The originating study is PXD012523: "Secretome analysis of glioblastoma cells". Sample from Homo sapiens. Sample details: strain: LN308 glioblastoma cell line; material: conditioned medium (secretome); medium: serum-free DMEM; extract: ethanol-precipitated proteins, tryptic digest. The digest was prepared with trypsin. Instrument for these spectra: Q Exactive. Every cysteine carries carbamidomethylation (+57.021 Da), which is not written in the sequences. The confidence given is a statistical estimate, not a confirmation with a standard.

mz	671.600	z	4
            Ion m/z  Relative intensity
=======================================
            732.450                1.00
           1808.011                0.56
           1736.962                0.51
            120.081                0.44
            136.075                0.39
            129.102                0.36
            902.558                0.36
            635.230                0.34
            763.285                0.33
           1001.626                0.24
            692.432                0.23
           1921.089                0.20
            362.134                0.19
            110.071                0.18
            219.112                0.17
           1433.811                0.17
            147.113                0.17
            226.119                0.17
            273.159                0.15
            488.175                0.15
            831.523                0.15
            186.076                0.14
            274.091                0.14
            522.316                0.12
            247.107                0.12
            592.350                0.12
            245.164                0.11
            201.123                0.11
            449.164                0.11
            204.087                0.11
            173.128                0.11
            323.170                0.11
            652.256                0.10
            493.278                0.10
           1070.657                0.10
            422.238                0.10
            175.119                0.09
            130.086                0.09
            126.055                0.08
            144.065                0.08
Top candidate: [+26.0157]-YGDSGEQIAGFVKEFSHIAFLTIK [40%]
Fragment annotation: y1 = 147.113; y6 = 692.432; y12 = 1433.811; y15 = 1736.962; y16 = 1808.011; y17 = 1921.089; b2 = 247.107; b3 = 362.134; b4 = 449.164; b6 = 635.230; b7 = 763.285; y1-H2O = 129.102; y1-NH3 = 130.086; b5-H2O = 488.175; a2 = 219.112; imm. H = 110.071; imm. F = 120.081; imm. Y = 136.075